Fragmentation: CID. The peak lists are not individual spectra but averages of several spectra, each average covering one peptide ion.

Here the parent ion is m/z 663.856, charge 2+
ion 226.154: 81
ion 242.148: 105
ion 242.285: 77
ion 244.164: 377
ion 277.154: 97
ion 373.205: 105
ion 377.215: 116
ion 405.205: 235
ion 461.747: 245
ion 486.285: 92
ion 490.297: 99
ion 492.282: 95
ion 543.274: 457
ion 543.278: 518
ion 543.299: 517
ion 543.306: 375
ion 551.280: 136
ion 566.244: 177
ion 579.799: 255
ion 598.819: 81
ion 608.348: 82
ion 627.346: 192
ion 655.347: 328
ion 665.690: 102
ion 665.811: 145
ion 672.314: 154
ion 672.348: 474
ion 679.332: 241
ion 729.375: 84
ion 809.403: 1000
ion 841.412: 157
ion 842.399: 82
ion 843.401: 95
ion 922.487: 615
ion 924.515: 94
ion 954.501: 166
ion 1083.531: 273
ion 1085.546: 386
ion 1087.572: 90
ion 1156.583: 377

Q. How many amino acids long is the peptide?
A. The peptide is 12 residues long.

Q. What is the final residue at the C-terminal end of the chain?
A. Residue: lysine (K).

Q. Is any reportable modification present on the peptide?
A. Negative.

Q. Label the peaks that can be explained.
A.
244.164 y2
373.205 y3
486.285 y4
543.306 y5
672.348 y6
809.403 y7
922.487 y8
461.747 y8(2+)
1085.546 y9
543.278 y9(2+)
1156.583 y10
242.148 b3
405.205 b4
655.347 b6
841.412 b8
1083.531 b10
226.154 y2-H2O
377.215 a4
627.346 a6
277.154 int YL

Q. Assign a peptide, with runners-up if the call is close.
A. GIAYLHEGLEPK (0.99)

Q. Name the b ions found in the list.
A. b3, b4, b6, b8 and b10.

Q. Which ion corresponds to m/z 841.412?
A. Ion: b8. m/z: 841.412. Corresponds to the first 8 residues (GIAYLHEG), charge 1+.

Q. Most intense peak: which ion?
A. m/z 809.403 corresponds to y7, i.e. the last 7 residues (HEGLEPK), charge 1+.